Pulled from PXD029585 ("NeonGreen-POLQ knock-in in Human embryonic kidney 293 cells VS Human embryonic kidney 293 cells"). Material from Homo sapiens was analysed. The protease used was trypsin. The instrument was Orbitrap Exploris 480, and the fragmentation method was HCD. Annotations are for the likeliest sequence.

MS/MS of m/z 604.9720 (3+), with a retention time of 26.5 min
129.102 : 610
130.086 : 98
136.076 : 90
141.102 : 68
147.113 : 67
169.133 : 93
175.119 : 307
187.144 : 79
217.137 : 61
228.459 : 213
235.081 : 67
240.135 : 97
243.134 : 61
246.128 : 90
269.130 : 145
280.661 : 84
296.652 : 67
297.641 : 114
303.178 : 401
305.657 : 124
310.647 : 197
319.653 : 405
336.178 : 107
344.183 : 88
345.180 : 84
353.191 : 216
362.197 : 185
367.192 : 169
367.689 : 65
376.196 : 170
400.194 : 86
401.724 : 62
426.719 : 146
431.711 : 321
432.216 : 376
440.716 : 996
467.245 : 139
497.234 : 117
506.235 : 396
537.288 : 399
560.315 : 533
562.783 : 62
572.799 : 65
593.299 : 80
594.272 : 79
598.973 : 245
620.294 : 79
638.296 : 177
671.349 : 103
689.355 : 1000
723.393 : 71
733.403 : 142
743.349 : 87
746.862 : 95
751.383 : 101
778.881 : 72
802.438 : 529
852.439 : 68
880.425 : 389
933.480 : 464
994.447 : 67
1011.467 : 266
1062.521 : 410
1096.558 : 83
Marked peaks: y1 = 175.119; y2 = 303.178; y3 = 432.216; y4 = 560.315; y4^2 = 280.661; y5 = 689.355; y5^2 = 345.180; y6 = 802.438; y6^2 = 401.724; y7 = 933.480; y7^2 = 467.245; y8 = 1062.521; b3 = 400.194; b4^2 = 269.130; b5 = 638.296; b5^2 = 319.653; b6 = 751.383; b6^2 = 376.196; b7 = 880.425; b7^2 = 440.716; b8 = 1011.467; b8^2 = 506.235; b9^2 = 562.783; y5-18 = 671.349; y5-18^2 = 336.178; b5-18 = 620.294; b5-18^2 = 310.647; b6-18^2 = 367.192; b7-18^2 = 431.711; b8-17 = 994.447; b8-18^2 = 497.234; b12-18^2 = 746.862; a6 = 723.393; parent-18^3 = 598.973; internal IE = 243.134; internal TIE = 344.183
Top candidate: ENRHTIEMIEKEQR, 0.99
Mods: none
Monoisotopic mass: 1811.8948 Da
Precursor mass error: -0.4 ppm
Explained intensity: 72%
Cleavages seen: 11 of 13
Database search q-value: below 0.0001
Protein match: PHD finger protein 3 (PHF3, Q92576)
Location: 1030-1043
Protein's organism: Homo sapiens
Observed mass: 1811.894 Da